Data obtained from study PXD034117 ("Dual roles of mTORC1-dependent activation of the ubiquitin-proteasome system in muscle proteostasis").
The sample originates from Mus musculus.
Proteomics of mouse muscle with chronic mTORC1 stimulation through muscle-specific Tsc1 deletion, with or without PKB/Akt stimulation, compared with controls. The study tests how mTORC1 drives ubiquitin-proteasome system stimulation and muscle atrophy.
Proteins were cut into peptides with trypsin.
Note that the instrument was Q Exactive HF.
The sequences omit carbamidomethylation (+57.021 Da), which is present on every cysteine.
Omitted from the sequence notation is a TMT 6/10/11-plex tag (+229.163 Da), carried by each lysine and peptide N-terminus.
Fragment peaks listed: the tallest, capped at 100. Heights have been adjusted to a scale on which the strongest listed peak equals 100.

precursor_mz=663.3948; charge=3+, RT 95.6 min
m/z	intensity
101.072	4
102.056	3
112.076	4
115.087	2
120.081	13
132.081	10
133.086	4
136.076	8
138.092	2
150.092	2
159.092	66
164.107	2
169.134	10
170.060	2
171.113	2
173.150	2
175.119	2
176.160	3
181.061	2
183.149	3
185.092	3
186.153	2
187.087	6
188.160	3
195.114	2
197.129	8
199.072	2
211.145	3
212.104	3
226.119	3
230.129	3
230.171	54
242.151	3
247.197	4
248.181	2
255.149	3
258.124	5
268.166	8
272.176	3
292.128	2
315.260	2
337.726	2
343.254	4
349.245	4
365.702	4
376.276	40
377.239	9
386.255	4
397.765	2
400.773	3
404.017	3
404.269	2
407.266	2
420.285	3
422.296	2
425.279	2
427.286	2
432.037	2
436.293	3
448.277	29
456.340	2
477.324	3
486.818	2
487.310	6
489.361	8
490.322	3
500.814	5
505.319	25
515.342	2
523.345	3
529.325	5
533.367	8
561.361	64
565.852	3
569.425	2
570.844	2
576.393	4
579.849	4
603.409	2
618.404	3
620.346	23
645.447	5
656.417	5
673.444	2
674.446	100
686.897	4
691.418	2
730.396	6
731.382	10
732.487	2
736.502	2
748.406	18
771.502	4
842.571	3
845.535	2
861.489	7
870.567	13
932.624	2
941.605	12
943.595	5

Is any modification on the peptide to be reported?
Nope.

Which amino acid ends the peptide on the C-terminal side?
Lysine (K)

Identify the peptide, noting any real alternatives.
FALLPVAWLQDEK (prob. 99%)

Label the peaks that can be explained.
101.072: imm. Q | 102.056: imm. E | 120.081: imm. F | 159.092: imm. W | 169.134: internal-PV-CO | 171.113: internal-VA | 183.149: internal-LP-CO | 197.129: internal-PV | 211.145: internal-LP | 230.129: internal-AW-CO | 230.171: cleaved tag | 242.151: internal-LQ | 258.124: internal-AW | 268.166: internal-PVA | 349.245: a1 | 365.702: y4-H2O 2+ | 376.276: y1 | 377.239: b1 | 420.285: a2 | 448.277: b2 | 487.310: y2-H2O | 505.319: y2 | 533.367: a3 | 561.361: b3 | 620.346: y3 | 674.446: b4 | 730.396: y4-H2O | 731.382: y4-NH3 | 748.406: y4 | 771.502: b5 | 842.571: a6 | 861.489: y5 | 870.567: b6 | 941.605: b7

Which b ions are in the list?
b1, b2, b3, b4, b5, b6 and b7.

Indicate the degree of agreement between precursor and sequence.
From the calculated m/z, 663.3922, an error of +3.9 ppm follows.